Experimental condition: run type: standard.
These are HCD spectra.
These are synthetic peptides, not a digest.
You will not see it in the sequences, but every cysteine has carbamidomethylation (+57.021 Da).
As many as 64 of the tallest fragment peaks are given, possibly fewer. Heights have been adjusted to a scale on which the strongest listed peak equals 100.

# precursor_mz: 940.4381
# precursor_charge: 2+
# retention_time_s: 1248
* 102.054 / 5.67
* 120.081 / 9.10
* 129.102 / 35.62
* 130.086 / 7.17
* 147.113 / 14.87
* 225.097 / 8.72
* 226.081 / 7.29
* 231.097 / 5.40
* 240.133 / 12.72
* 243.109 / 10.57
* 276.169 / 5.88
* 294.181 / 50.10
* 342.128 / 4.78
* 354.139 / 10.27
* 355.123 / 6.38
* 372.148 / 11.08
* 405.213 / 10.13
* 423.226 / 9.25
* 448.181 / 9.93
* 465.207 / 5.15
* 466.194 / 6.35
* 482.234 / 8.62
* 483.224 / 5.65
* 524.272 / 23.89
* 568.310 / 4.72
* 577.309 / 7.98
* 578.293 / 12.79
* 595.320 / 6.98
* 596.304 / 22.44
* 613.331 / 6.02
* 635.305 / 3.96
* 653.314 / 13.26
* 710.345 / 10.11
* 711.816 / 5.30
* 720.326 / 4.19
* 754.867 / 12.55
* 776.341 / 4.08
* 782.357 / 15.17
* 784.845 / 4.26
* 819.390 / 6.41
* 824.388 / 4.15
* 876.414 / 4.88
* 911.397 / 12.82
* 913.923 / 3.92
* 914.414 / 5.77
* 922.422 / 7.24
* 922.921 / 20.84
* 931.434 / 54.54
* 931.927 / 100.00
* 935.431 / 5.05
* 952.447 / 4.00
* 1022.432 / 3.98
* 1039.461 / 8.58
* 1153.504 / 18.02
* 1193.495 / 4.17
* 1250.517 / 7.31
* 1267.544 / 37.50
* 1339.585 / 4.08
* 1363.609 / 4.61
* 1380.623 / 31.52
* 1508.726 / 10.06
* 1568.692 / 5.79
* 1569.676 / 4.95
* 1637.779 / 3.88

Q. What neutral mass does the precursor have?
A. It comes to 1878.862 Da, via (m/z − 1.00728) × 2.

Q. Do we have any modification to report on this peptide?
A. Modifications to report: none.

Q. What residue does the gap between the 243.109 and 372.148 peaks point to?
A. A difference of 129.039 is observed; it matches glutamate (E), residue mass 129.043.

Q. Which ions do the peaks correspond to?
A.
mz,ion
147.113,y1
294.181,y2
423.226,y3
524.272,y4
653.314,y5
782.357,y6
911.397,y7
1039.461,y8
1153.504,y9
1267.544,y10
1380.623,y11
1508.726,y12
754.867,y12++
1637.779,y13
819.390,y13++
876.414,y14++
243.109,b2
372.148,b3
613.331,b5
129.102,y1-H2O
130.086,y1-NH3
276.169,y2-H2O
405.213,y3-H2O
635.305,y5-H2O
1022.432,y8-NH3
1250.517,y10-NH3
1363.609,y11-NH3
225.097,b2-H2O
226.081,b2-NH3
354.139,b3-H2O
355.123,b3-NH3
482.234,b4-H2O
483.224,b4-NH3
595.320,b5-H2O
596.304,b5-NH3
710.345,b6-NH3
824.388,b7-NH3
952.447,b8-NH3
1339.585,b11-NH3
720.326,b12-H2O++
1568.692,b13-H2O
1569.676,b13-NH3
784.845,b13-H2O++
931.434,parent-H2O++
931.927,parent-NH3++
231.097,ET internal
102.054,E immonium
120.081,F immonium

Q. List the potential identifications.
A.
  QNEKLNNQEEETEFK - confident

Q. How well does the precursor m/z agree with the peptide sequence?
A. Using the theoretical m/z of 940.4371, one obtains an error of +1.1 ppm.

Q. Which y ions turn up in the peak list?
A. y1, y2, y3, y4, y5, y6, y7, y8, y9, y10, y11, y12, y13 and y14.